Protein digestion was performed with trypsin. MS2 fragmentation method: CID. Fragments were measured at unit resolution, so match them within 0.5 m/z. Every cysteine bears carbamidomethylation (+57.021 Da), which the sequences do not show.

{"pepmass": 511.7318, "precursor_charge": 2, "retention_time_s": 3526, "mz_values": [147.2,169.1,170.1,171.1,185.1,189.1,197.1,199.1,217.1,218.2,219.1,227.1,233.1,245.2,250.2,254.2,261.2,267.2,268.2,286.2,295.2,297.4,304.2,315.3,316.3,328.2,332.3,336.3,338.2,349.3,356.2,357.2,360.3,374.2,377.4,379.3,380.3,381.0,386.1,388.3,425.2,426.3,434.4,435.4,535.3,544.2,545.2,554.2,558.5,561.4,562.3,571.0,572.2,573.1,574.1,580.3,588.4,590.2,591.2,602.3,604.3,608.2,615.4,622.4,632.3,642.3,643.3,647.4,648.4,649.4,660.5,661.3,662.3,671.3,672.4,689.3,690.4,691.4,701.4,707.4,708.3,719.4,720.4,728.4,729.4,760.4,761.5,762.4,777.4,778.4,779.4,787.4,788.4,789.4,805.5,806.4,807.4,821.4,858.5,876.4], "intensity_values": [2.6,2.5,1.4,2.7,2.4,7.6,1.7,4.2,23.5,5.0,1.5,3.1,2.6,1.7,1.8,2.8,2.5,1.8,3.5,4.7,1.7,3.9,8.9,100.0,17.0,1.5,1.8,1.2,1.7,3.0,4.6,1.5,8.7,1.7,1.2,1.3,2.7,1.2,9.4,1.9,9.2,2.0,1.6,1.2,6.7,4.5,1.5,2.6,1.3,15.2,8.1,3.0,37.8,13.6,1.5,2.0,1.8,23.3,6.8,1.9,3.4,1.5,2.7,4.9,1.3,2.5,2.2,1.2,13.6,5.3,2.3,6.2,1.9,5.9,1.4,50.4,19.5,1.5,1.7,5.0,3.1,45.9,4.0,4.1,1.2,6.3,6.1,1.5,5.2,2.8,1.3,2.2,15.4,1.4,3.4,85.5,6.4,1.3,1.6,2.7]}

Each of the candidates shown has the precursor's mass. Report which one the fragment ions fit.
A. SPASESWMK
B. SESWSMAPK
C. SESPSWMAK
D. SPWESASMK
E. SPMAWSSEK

C

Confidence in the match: high, 99%
Fragment matches: 147.2 y1, 218.2 y2, 349.3 y3, 535.3 y4, 622.4 y5, 719.4 y6, 360.3 y6++, 806.4 y7, 217.1 b2, 304.2 b3, 876.4 b8, 604.3 y5-H2O, 788.4 y7-H2O, 199.1 b2-H2O, 286.2 b3-H2O, 787.4 b7-H2O, 189.1 a2, 720.4 y6 13C, 807.4 y7 13C